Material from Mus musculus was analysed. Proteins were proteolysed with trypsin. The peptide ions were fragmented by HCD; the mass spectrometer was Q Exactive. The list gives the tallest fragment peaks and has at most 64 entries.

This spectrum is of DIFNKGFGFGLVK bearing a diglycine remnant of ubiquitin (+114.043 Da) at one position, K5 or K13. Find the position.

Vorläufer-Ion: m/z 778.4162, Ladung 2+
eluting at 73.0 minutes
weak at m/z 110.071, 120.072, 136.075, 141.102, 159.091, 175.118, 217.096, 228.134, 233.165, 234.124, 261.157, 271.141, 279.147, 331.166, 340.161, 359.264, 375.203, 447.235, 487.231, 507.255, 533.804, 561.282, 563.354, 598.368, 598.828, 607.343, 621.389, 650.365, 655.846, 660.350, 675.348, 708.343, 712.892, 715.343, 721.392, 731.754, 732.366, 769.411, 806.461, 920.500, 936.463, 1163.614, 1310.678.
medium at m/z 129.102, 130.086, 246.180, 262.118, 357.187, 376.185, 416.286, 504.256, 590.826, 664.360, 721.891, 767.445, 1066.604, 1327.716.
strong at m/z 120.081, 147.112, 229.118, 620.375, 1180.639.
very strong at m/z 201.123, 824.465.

Site = K5; peptide = DIFNK(gg)GFGFGLVK. Supporting ion data: y_1 at 147.112, y_6 at 620.375 and y_8 at 824.465. Fit: K5, not K13.

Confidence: very strong
Identified fragments: 824.465 y_8 | 201.123 a_2 | 120.081 imm F | 229.118 b_2 | 147.112 y_1 | 1180.639 y_10 | 620.375 y_6 | 246.180 y_2 | 1066.604 y_9 | 664.360 y_11 2+ | 767.445 y_7 | 416.286 y_4 | 504.256 int FNK(gg) | 262.118 int FN | 129.102 y_1-H2O | 1327.716 y_11 | 376.185 b_3 | 590.826 y_10 2+ | 357.187 int NK(gg) | 130.086 y_1-NH3 | 533.804 y_9 2+ | 732.366 b_5 | 359.264 y_3 | 563.354 y_5 | 1163.614 y_10-NH3 | 655.846 y_11-NH3 2+ | 715.343 b_5-NH3 | 375.203 int IFN | 234.124 int FN-CO | 233.165 int IF-CO | 447.235 int K(gg)GF | 261.157 int IF | 936.463 b_7 | 769.411 parent-H2O 2+